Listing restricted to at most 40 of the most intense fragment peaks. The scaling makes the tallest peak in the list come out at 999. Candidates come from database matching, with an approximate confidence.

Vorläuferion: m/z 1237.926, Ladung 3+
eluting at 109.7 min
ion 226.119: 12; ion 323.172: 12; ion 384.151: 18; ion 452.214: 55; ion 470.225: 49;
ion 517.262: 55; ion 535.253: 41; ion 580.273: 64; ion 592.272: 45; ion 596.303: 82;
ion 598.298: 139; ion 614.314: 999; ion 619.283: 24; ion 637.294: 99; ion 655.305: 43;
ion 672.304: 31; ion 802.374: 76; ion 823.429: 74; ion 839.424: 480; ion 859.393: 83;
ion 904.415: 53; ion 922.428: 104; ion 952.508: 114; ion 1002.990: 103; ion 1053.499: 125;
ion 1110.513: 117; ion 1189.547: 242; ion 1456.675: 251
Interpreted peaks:
m/z 517.262: y4
m/z 614.314: y5 +P
m/z 839.424: y7 +PQ
m/z 952.508: y8 +L
m/z 1002.990: y18^2+
m/z 655.305: b8
m/z 922.428: b11 +PP[Oxidation]G
m/z 1189.547: b14 +P[Oxidation]PG
m/z 1456.675: b17 +P[Oxidation]PG
m/z 596.303: y5-H2O
m/z 384.151: b5-H2O
m/z 580.273: b7-H2O
m/z 637.294: b8-H2O
m/z 904.415: b11-H2O
m/z 226.119: int. PQ
m/z 323.172: int. PQP
m/z 535.253: int. PP[Oxidation]GP[Oxidation]PG
Interpretation: TGDAGPVGPP[Oxidation]GP[Oxidation]PGP[Oxidation]PGPPGPPSAGFDFSFLPQPP[Oxidation]QEK 10%; alternatively TGDAGPVGP[Oxidation]PGPP[Oxidation]GP[Oxidation]PGPPGPPSAGFDFSFLPQPP[Oxidation]QEK 10%; alternatively TGDAGPVGP[Oxidation]PGP[Oxidation]PGPP[Oxidation]GPPGPPSAGFDFSFLPQPP[Oxidation]QEK 10%

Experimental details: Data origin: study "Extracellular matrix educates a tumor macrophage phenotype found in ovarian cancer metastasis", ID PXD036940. The sample is from Homo sapiens. Sample conditions: clinical group: ovarian cancer metastasis; extract: ECM enrichment, urea solubilization, trypsin digest. Proteolysis: trypsin. Tandem mass spectra were obtained on Q Exactive.